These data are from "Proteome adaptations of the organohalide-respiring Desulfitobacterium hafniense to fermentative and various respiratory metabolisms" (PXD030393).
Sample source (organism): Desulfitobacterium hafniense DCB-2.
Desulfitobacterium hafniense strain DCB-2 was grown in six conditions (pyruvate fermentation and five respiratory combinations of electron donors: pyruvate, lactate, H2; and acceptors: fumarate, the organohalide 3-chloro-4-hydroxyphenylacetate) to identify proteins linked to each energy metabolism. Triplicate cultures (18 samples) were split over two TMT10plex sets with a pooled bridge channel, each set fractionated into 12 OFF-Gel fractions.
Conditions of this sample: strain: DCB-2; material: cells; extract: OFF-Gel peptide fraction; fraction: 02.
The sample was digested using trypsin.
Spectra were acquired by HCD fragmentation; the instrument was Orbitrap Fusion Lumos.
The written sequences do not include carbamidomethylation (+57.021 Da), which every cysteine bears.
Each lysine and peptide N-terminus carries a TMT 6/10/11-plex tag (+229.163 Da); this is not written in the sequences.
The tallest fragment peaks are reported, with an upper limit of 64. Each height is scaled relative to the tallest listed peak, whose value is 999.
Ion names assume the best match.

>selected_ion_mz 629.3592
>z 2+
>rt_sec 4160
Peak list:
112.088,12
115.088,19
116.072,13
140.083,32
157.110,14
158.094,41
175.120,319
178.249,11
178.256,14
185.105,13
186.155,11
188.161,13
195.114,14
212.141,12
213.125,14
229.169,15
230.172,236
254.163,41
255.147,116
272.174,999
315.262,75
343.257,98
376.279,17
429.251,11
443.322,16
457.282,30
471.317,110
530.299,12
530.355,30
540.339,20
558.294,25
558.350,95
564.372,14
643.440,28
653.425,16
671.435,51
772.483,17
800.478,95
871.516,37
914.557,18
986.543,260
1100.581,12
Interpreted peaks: 175.120 = y1 +R, 272.174 = y2 +P, 343.257 = b1 +I, 471.317 = b2 +Q, 558.350 = b3 +S, 671.435 = b4 +I, 800.478 = b5 +E, 871.516 = b6 +A, 986.543 = b7 +D, 157.110 = y1-H2O, 158.094 = y1-NH3, 254.163 = y2-H2O, 255.147 = y2-NH3, 540.339 = b3-H2O, 653.425 = b4-H2O, 315.262 = a1, 443.322 = a2, 530.355 = a3, 643.440 = a4, 772.483 = a5, 112.088 = imm. R-NH3, 230.172 = cleaved tag
Possible identities: {"IQSIEADPR": "very high, 99%"}
Modifications: only the fixed ones
Precursor mass error: +8.8 ppm
Share of listed intensity explained: 89%
Cleavages seen: 8 of 8
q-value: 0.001
Protein: Radical SAM domain protein (Dhaf_4341, B8FUS6)
Protein positions: 224-232
Measured neutral mass: 1256.704 Da